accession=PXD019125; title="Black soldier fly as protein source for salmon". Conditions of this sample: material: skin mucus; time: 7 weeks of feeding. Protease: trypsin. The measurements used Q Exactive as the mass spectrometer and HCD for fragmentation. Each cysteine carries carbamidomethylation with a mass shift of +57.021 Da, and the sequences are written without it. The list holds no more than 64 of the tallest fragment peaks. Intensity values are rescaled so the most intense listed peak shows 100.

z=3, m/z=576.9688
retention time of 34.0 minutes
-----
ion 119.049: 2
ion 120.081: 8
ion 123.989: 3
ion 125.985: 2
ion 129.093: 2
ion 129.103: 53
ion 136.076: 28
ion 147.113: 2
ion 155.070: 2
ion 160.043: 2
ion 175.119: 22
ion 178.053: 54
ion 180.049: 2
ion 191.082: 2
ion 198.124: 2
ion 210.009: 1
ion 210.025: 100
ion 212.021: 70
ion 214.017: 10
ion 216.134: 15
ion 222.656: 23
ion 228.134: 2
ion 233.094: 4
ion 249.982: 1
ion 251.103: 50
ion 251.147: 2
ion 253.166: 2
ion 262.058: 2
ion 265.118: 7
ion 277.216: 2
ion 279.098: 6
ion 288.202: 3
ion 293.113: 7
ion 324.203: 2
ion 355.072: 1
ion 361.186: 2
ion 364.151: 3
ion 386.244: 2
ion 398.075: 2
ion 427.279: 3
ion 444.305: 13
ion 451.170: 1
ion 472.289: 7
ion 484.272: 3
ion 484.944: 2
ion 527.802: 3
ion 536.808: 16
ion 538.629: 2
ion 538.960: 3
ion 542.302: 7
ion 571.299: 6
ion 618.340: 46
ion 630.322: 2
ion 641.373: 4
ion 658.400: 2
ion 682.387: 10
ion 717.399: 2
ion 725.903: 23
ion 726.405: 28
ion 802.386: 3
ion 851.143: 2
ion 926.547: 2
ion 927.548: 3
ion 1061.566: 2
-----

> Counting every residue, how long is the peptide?
14 residues long.

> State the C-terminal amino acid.
It is arginine (R).

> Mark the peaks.
136.076 (imm Y), 175.119 (y1), 222.656 (y3++), 251.103 (a2), 279.098 (b2), 364.151 (internal-YEA), 386.244 (y6++), 427.279 (y3-NH3), 444.305 (y3), 472.289 (y8++), 484.272 (y12+++), 527.802 (y9-H2O++), 536.808 (y9++), 538.629 (y13+++), 538.960 (y13+++ M+1), 542.302 (y4-NH3), 571.299 (precursor-NH3+++), 618.340 (y10++), 641.373 (y5-NH3), 658.400 (y5), 682.387 (y11++), 725.903 (y12++), 726.405 (y12++ M+1), 926.547 (y8-NH3)

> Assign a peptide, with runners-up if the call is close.
DYSKYEATLVDLRR (near certain, 99%)